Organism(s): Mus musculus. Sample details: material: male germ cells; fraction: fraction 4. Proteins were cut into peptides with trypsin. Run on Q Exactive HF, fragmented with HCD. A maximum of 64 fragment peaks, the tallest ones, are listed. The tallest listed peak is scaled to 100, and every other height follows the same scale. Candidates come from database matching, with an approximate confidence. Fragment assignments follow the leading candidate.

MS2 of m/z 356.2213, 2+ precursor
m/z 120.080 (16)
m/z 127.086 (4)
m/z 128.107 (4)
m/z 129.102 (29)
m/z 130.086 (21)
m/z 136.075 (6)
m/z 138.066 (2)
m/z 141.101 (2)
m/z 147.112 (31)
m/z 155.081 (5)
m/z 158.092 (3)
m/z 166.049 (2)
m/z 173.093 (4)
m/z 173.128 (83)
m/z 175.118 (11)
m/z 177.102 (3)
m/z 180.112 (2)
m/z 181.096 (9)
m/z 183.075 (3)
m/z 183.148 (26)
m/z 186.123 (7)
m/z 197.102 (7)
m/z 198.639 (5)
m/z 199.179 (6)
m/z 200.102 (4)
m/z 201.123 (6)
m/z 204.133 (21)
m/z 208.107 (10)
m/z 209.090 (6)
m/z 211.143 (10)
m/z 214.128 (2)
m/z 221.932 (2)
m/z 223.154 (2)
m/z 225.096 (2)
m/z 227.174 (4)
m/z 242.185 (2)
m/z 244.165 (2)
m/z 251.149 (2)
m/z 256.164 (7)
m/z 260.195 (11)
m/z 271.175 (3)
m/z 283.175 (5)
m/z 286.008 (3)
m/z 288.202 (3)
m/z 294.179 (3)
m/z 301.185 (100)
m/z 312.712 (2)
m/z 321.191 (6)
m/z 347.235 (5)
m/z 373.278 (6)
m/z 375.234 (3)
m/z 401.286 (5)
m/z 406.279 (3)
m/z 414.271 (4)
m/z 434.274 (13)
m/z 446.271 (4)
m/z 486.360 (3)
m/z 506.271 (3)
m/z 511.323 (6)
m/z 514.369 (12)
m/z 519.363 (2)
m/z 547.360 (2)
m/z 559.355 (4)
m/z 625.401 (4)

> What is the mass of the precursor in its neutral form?
The m/z less the proton mass (1.00728), all multiplied by 2, is 710.428 Da.

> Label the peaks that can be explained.
int. PG-CO 127.086, y1-H2O 129.102, y1-NH3 130.086, y1 147.112, int. PG 155.081, a2 173.128, int. LP-CO 183.148, y2-H2O 186.123, b2 201.123, y2 204.133, int. LP 211.143, y5 2+ 256.164, y3-H2O 283.175, y3 301.185, y4 414.271, y5 511.323

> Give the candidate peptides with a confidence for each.
* SLPIPGK - 99%

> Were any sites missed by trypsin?
Missed cleavages: none.

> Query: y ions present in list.
y1, y2, y3, y4 and y5.